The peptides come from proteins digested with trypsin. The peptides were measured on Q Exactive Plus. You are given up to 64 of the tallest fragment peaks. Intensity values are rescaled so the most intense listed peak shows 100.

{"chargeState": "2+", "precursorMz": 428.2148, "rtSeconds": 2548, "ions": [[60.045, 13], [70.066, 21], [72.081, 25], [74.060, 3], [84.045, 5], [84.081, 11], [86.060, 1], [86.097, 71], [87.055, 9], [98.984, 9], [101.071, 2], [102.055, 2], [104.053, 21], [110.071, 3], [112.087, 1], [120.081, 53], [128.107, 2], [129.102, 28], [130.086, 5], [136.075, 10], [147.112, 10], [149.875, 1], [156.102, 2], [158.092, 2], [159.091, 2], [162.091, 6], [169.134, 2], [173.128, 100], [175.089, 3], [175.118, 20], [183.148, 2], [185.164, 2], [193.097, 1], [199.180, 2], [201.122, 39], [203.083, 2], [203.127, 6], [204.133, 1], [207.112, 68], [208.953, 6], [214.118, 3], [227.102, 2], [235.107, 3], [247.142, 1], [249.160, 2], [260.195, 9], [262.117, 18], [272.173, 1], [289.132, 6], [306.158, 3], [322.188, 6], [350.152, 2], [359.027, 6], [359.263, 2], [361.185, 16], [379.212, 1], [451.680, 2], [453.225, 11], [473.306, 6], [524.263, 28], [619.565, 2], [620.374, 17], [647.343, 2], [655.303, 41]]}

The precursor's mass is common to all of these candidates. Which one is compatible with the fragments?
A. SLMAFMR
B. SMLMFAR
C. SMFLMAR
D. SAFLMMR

Choice A (SLMAFMR). Matched b and y fragment ions: 6 for A, 2 for B, 1 for C and 2 for D.

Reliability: confident, 99%
Identified fragments:
  60.045 a1
  86.097 immonium L/I
  104.053 immonium M
  112.087 immonium R-NH3
  120.081 immonium F
  158.092 y1-NH3
  173.128 a2
  175.089 internal-MA-CO
  175.118 y1
  201.122 b2
  203.083 internal-MA
  289.132 y2-NH3
  306.158 y2
  350.152 internal-MAF
  453.225 y3
  524.263 y4
  655.303 y5